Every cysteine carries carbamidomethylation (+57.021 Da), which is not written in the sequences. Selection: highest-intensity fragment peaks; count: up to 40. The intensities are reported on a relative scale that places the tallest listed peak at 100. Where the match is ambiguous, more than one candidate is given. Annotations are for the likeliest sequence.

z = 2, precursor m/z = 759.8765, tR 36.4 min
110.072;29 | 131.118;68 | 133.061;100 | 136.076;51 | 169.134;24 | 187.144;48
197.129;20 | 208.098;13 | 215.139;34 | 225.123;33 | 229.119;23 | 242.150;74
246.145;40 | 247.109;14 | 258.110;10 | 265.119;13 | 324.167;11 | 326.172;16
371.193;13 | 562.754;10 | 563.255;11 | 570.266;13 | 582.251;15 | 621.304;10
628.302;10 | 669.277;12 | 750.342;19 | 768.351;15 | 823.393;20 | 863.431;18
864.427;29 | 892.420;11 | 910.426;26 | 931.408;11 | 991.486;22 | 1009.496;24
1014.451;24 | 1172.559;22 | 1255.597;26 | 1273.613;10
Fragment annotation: y1 = 133.061 | y2 = 246.145 | b2 = 242.150 | b3 = 371.193 | b7 = 823.393 | b8 = 910.426 | b9 = 1009.496 | b10 = 1172.559 | b11 = 1273.613 | y2-NH3 = 229.119 | b2-NH3 = 225.123 | b8-H2O = 892.420 | b9-H2O = 991.486 | b11-H2O = 1255.597 | b11-H2O²⁺ = 628.302 | TL-CO internal = 187.144 | TL-H2O internal = 197.129 | TL internal = 215.139 | YT-H2O internal = 247.109 | QE internal = 258.110 | YT internal = 265.119 | VHS internal = 324.167 | Imm-H = 110.072 | Imm-Y = 136.076
What it could be: {"LQESEVHSVYTLN": "very high, 99%"}
Modified residues: none
Calculated mass: 1517.7362 Da
Mass error: +1.5 ppm
Backbone bonds with an ion: 8 of 12
Neutral mass: 1517.738 Da
Specificity: one end was not made by the enzyme

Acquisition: Digestion: trypsin. Method used for fragmentation: HCD.